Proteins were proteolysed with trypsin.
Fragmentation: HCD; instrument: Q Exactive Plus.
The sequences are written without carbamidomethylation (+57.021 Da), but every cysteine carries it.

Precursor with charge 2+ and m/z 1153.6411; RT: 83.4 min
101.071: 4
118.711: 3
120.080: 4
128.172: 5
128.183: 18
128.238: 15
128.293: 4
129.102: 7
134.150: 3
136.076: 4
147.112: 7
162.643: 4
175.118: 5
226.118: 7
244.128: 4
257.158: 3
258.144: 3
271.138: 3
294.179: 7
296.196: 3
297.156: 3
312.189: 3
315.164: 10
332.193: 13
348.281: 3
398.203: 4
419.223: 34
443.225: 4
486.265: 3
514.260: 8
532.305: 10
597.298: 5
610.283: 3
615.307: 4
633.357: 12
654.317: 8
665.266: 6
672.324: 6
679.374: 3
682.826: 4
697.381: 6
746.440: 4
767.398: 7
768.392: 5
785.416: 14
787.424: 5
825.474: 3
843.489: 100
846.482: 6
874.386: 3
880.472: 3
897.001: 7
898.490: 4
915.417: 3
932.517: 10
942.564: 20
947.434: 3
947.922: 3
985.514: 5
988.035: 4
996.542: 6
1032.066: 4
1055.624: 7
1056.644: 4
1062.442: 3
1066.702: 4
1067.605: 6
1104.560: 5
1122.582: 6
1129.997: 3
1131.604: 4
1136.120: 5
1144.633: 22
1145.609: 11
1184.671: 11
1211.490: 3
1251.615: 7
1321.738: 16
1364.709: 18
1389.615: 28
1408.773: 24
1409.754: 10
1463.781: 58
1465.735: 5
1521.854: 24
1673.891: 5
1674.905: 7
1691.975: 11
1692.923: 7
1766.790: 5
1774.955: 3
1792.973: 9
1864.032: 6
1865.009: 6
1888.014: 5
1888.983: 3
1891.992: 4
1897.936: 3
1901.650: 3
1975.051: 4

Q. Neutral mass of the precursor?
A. Computed: 2305.268 Da. Method: (m/z − 1.00728) × 2.

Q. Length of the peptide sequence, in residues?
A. Residue count: 23.

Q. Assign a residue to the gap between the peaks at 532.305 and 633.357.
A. A difference of 101.052 is observed; it matches threonine (T), residue mass 101.048.

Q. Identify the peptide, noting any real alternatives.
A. ATAAQATGILSHEIVPLTISGQK - 0.99

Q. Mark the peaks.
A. Imm-Q 101.071, y1-H2O 129.102, y1 147.112, b3-H2O 226.118, b3 244.128, y2-H2O 257.158, y2-NH3 258.144, internal AAQ 271.138, internal PLT-H2O 294.179, b4-H2O 297.156, internal PLT 312.189, b4 315.164, y3 332.193, y4 419.223, b5 443.225, a6 486.265, b6 514.260, y5 532.305, b7-H2O 597.298, b7 615.307, y6 633.357, b8-H2O 654.317, b8 672.324, y7 746.440, b9-H2O 767.398, b9-NH3 768.392, b9 785.416, y8-H2O 825.474, y8 843.489, y16(2+) 846.482, b10-H2O 880.472, y17(2+) 897.001, b10 898.490, y18(2+) 932.517, y9 942.564, b11 985.514, b20(2+) 988.035, y19(2+) 996.542, y20(2+) 1032.066, y10 1055.624, y21(2+) 1067.605, b12-H2O 1104.560, b12 1122.582, precursor-H2O(2+) 1144.633, y11 1184.671, b13 1251.615, y12 1321.738, b14 1364.709, y13 1408.773, b15 1463.781, y14 1521.854, b17 1673.891, y16-NH3 1674.905, y16 1691.975, b18 1774.955, y17 1792.973, y18 1864.032, b19 1888.014, b20 1975.051

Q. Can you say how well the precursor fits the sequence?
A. Taking 1153.6394 as the calculated m/z, the error equals +1.5 ppm.